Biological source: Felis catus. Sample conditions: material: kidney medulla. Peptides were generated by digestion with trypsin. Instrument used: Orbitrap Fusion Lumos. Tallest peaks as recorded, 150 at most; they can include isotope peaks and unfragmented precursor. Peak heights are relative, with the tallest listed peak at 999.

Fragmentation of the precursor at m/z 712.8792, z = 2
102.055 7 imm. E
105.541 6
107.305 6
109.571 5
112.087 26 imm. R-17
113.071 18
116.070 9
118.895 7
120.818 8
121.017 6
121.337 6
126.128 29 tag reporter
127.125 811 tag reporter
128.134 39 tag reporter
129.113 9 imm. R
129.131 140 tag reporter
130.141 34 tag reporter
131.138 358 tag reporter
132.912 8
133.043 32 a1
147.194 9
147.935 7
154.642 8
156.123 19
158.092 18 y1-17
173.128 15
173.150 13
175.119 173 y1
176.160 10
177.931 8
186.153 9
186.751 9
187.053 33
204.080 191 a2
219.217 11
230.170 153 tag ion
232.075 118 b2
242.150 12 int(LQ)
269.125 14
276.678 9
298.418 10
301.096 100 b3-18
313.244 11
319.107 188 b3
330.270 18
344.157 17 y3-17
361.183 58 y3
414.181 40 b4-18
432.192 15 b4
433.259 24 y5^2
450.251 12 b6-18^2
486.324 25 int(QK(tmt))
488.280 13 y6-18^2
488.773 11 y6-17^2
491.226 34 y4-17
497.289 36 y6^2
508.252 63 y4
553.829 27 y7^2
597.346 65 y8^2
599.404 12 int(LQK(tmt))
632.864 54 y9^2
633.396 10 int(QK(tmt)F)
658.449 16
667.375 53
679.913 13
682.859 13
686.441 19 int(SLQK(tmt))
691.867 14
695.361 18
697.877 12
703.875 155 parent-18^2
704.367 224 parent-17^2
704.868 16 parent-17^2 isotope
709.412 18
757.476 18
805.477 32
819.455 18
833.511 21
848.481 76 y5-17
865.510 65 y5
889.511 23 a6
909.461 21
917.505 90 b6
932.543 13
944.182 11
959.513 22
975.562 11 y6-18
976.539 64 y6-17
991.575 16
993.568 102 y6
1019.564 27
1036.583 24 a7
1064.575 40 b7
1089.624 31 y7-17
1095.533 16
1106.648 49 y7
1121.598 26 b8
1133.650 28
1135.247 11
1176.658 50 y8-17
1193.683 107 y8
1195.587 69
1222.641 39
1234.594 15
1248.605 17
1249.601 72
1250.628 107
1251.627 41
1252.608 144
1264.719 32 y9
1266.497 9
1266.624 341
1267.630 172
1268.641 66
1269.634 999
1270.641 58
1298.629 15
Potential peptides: {"C(cam)ASLQK(tmt)FGER": "50%", "C(cam)ASIQK(tmt)FGER": "50%"}
Observed mass: 1423.744 Da